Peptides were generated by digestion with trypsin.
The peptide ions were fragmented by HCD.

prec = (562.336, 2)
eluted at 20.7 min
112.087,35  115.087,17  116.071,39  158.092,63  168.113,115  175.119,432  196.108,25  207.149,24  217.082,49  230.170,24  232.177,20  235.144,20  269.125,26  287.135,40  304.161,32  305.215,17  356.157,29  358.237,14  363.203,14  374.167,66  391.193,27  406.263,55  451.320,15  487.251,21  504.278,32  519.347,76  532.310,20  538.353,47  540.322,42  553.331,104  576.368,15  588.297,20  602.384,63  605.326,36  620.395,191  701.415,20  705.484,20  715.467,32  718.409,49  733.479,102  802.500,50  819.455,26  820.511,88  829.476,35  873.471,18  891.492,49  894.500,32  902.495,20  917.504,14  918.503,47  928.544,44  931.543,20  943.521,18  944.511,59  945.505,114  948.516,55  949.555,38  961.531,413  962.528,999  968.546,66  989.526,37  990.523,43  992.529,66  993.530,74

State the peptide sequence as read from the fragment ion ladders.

Neutral mass 1122.657 Da (precursor m/z 562.336, 2+).

y series, read from the C-terminus, beginning at water plus a proton (19.018):
y1 175.119: +156.101 = R
y2 304.161: +129.042 = E
y3 391.193: +87.032 = S
y4 504.278: +113.085 = L/I
y5 605.326: +101.048 = T
y6 718.409: +113.083 = L/I
Taking the last y ion from MH+ leaves 405.26 = T with the terminal +304.21

b series, read from the N-terminus, starting from a proton (1.007):
b1 406.263: +405.256 = T with the terminal +304.21
b2 519.347: +113.084 = L/I
b3 620.395: +101.048 = T
b4 733.479: +113.084 = L/I
b5 820.511: +87.032 = S
b6 949.555: +129.044 = E
Gap between the last b ion and the whole peptide (MH+, less water): 156.10 = R

For the matched peptide, [TMTpro]-TLTLSER, the calculated mass is 1122.657 Da. The ladders do not distinguish L from I.

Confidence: very high, 99%
Interpreted peaks: Imm-R-NH3 112.087; y1-NH3 158.092; y1 175.119; y2-NH3 287.135; y2 304.161; whole tag 305.215; y3-NH3 374.167; y3 391.193; b1 406.263; y4-NH3 487.251; y4 504.278; b2 519.347; precursor-H2O(2+) 553.331; y5-NH3 588.297; b3-H2O 602.384; y5 605.326; b3 620.395; a4 705.484; b4-H2O 715.467; y6 718.409; b4 733.479; b5-H2O 802.500; b5 820.511; b6-H2O 931.543; b6 949.555